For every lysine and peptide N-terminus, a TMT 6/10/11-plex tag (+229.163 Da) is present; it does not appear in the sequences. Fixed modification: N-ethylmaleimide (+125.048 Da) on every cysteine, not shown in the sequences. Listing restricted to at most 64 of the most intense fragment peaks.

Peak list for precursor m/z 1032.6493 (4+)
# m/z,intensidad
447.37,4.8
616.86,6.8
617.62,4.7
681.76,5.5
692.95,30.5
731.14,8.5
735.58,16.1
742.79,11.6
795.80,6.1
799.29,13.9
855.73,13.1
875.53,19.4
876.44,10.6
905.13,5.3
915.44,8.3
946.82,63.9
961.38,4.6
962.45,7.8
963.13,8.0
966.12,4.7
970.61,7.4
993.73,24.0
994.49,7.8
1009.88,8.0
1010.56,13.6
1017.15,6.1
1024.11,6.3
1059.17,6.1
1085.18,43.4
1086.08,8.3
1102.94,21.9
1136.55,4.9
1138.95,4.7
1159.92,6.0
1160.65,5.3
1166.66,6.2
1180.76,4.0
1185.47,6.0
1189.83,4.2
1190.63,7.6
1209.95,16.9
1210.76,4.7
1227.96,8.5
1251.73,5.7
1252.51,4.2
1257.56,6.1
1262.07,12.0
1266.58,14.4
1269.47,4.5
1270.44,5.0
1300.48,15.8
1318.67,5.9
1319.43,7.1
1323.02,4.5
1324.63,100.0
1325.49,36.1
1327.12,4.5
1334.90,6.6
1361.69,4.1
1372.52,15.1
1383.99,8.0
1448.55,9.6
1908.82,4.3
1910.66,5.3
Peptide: DKPLKDVIIVDSGKIEVEKPFAIAK
Certainty: 0.99
Formula: C175[13C]24H334N36[15N]6O49
Error: +2.9 ppm
Intensity explained: 41%
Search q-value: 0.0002
Protein: Peptidyl-prolyl cis-trans isomerase B (Ppib, P24369)
Organism: Mus musculus
Precursor neutral mass: 4126.568 Da
Order taken from the database: K2-D6, G13-E16, P20-I23, A24-K25
Peaks accounted for: y2 447.37 | y7++ 616.86 | b6++ 692.95 | y9++ 731.14 | y14+++ 735.58 | b7++ 742.79 | b8++ or b3 799.29 | b9++ 855.73 | y6 875.53 | y6 13C 876.44 | b10++ 905.13 | y19+++ 915.44 | y13++ 1059.17 | b19+++ 1085.18 | y14++ 1102.94 | y16++ 1209.95 | b23+++ 1227.96 | y24+++ 1262.07 | y17++ 1266.58 | y18++ 1323.02 | y8 1361.69 | y19++ 1372.52 | b17++ 1383.99 | b18++ 1448.55

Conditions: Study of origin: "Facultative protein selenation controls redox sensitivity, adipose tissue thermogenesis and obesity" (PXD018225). Sampled organism(s): Mus musculus. The protein sample was treated with trypsin for digestion. The measurements used LTQ Orbitrap Velos as the mass spectrometer and CID for fragmentation. Fragment m/z values are accurate only to about 0.5.